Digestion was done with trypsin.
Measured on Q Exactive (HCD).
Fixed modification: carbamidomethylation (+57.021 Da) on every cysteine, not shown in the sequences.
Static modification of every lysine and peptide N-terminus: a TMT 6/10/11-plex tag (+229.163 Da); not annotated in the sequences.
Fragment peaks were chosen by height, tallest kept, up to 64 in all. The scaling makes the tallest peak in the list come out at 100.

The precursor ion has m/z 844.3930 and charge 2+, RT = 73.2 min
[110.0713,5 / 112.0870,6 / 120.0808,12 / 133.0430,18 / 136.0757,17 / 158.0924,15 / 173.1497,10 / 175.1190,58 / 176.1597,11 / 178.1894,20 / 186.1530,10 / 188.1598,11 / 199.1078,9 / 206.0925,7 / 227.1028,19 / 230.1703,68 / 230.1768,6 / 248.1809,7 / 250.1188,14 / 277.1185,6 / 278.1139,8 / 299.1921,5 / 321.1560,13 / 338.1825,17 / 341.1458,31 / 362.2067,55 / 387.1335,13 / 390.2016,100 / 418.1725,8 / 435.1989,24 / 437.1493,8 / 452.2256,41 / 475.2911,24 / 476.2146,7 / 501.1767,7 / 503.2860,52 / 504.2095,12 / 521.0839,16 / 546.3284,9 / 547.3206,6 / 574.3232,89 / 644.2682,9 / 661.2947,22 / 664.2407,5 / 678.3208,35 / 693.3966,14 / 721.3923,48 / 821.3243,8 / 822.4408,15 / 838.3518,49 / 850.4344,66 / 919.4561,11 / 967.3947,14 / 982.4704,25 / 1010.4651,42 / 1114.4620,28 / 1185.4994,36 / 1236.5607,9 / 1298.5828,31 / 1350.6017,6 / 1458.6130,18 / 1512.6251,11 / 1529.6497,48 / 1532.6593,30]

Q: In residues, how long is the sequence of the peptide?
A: Its length is 11 residues.

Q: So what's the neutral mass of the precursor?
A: 1686.771 Da, from (m/z − 1.00728) × 2.

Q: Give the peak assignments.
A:
imm R-NH3 112.09
imm F 120.08
imm C(cam) 133.04
imm Y 136.08
y1-NH3 158.09
y1 175.12
internal PE-CO 199.11
internal PE 227.10
whole tag 230.17
internal NY-CO 250.12
internal FE 277.12
internal NY 278.11
y2-NH3 321.16
y2 338.18
internal PEN 341.15
a1 362.21
internal ECP 387.13
b1 390.20
y3-NH3 435.20
internal FEC 437.15
y3 452.23
a2 475.29
internal CPEN 501.18
b2 503.29
internal PENY 504.21
a3 546.33
b3 574.32
y5-NH3 661.29
y5 678.32
a4 693.40
b4 721.39
y6-NH3 821.32
a5 822.44
y6 838.35
b5 850.43
y7 967.39
a6 982.47
b6 1010.47
y8 1114.46
y9 1185.50
b8 1236.56
y10 1298.58
b9 1350.60

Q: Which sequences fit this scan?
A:
  CLAFECPENYR (99%)